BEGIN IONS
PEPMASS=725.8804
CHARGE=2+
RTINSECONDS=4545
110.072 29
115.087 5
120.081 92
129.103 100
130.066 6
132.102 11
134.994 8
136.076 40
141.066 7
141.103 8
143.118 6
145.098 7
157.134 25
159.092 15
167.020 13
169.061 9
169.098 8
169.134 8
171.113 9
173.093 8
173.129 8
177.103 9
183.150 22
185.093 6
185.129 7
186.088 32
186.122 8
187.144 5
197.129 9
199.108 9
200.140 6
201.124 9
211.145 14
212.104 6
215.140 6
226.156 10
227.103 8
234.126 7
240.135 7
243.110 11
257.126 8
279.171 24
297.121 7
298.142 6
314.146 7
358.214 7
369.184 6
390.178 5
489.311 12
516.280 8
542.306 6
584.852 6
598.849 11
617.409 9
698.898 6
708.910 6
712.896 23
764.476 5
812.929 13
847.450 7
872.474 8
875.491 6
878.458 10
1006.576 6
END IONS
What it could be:
#1 ANAGMNQFKPIFL | very strong, 99%
Molecular formula: C67H103N17O17S | Monoisotopic mass: 1449.7439 Da | Cleavages seen: 9 of 12 | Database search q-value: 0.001 | Protein match: Alanine--tRNA ligase, cytoplasmic (AARS1, P49588) | Neutral mass: 1449.746 Da | Residues whose order the peaks leave open: A1-N2, N6-Q7, P10-I11
Matched peaks: 120.08 = immonium F; 132.10 = y1; 169.06 = b2-NH3; 186.09 = b2; 243.11 = int. NAG; 257.13 = b3; 279.17 = y2; 297.12 = b4-NH3; 314.15 = b4; 358.21 = int. PIF; 390.18 = int. NQF; 489.31 = y4; 617.41 = y5; 764.48 = y6; 1006.58 = y8

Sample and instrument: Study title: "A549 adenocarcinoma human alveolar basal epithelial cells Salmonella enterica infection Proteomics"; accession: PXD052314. The study's record names Escherichia coli and Homo sapiens. Sample conditions: strain: A549; material: cells. Enzyme: none (no digestion step). Instrument used: Orbitrap Exploris 480. Fragmentation used: HCD.